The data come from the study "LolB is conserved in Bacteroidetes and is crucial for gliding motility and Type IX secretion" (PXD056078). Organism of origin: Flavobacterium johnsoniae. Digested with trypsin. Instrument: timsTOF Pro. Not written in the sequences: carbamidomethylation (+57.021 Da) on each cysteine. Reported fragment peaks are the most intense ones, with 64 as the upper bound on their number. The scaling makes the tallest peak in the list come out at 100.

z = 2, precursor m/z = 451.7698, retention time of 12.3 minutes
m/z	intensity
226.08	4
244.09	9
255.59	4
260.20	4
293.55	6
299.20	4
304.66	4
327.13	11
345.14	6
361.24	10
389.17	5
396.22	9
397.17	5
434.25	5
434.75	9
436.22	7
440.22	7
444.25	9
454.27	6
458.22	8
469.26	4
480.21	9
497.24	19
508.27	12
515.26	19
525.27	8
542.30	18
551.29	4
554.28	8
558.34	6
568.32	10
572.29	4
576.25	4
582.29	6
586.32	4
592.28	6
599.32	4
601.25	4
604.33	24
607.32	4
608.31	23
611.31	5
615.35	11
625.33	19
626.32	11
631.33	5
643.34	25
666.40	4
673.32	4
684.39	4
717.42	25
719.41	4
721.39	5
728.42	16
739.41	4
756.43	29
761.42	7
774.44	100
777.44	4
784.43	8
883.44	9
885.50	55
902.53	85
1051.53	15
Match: KGLNETIK
Posterior probability: 99%
Competing matches: none
Modifications: none
Chemical formula: C39H71N11O13
Calculated mass: 901.5233 Da
Explained intensity: 53%
Backbone bonds with an ion: 6 of 7
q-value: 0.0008
Measured neutral mass: 901.525 Da
Order not shown by the fragments: N4-E5
Ion assignments:
y2	260.20
y3	361.24
y5	604.33
y6	717.42
y7	774.44
b3	299.20
b5	542.30
b6	643.34
b7	756.43
y5-H2O	586.32
b4-NH3	396.22
b5-NH3	525.27
b6-H2O	625.33
b6-NH3	626.32
b7-NH3	739.41
a6	615.35
precursor	902.53
NET-H2O internal	327.13
NET internal	345.14
LNET internal	458.22